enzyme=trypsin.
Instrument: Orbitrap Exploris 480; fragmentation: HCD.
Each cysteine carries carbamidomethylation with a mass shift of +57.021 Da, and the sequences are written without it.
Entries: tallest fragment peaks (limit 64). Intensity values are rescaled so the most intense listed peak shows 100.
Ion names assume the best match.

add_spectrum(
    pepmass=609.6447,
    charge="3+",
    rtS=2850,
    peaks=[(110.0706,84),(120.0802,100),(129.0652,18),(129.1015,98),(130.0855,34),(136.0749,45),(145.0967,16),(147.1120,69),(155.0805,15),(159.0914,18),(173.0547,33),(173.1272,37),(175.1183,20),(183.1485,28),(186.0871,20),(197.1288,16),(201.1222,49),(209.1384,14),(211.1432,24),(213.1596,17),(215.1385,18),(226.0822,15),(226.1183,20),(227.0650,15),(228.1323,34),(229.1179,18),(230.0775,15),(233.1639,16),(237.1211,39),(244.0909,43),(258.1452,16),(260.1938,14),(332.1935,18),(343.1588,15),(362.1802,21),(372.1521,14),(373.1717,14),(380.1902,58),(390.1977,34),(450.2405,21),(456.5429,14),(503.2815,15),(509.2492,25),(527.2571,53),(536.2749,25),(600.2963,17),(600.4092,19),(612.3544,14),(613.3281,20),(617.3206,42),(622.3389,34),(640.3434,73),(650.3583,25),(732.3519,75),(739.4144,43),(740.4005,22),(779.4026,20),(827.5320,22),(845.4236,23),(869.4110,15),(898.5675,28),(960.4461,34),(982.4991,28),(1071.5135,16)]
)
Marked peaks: 110.0706 -> imm H, 120.0802 -> imm F, 129.1015 -> y1-H2O, 130.0855 -> y1-NH3, 147.1120 -> y1, 201.1222 -> DL-CO internal, 213.1596 -> LV internal, 215.1385 -> a2, 228.1323 -> VQ internal, 229.1179 -> DL internal, 230.0775 -> DN internal, 244.0909 -> QD internal, 258.1452 -> y2-H2O, 343.1588 -> VQD internal, 362.1802 -> b3-H2O, 373.1717 -> y3-NH3, 380.1902 -> b3, 390.1977 -> y3, 503.2815 -> y4, 509.2492 -> b4-H2O, 527.2571 -> b4, 600.2963 -> y5-NH3, 617.3206 -> y5, 622.3389 -> b5-H2O, 640.3434 -> b5, 732.3519 -> y6, 739.4144 -> b6, 845.4236 -> y7, 960.4461 -> y8, 982.4991 -> b8, 1071.5135 -> y9-NH3
Candidates: {"ELHFLVQDLDNLNEK": 0.99}
Theoretical neutral mass: 1825.9210 Da
Precursor error: -4.8 ppm
Explained intensity: 64%
Bonds covered: 11 of 14
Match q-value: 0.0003
Measured neutral mass: 1825.912 Da
Residues the ladder does not order: E1-H3, N13-E14